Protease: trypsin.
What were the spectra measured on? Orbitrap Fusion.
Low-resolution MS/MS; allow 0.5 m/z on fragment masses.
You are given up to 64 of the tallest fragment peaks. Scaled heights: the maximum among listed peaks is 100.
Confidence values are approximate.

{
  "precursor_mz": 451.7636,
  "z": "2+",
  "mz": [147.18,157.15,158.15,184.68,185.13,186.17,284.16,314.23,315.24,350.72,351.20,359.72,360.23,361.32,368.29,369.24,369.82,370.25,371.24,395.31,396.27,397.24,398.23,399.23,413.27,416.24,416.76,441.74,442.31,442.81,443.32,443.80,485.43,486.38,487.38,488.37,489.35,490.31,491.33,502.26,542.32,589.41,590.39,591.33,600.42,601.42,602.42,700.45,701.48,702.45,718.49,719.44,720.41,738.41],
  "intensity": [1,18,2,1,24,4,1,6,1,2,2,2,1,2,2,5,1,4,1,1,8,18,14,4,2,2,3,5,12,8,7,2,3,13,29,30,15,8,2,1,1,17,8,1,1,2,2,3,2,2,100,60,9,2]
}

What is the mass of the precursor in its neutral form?
Multiplying (m/z − 1.00728) by 2 gives a neutral mass of 901.513 Da.

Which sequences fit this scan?
AIEVETIK [0.99]

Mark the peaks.
y1+ (147.18) | a2+ (157.15) | b2+ (185.13) | b3+ (314.23) | y3+ (361.32) | b4+ (413.27) | prec-H2O++ (442.81) | y4+ (490.31) | y4+ isotope (491.33) | b5+ (542.32) | y5+ (589.41) | y5+ isotope (590.39) | y6-H2O+ (700.45) | y6+ (718.49) | y6+ isotope (719.44)

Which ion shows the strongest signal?
The ion y6+ gives the peak at m/z 718.49; it corresponds to the last 6 residues (EVETIK), charge 1+.

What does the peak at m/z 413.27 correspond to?
Peak at m/z 413.27, assigned b4+: the first 4 residues (AIEV), charge 1+.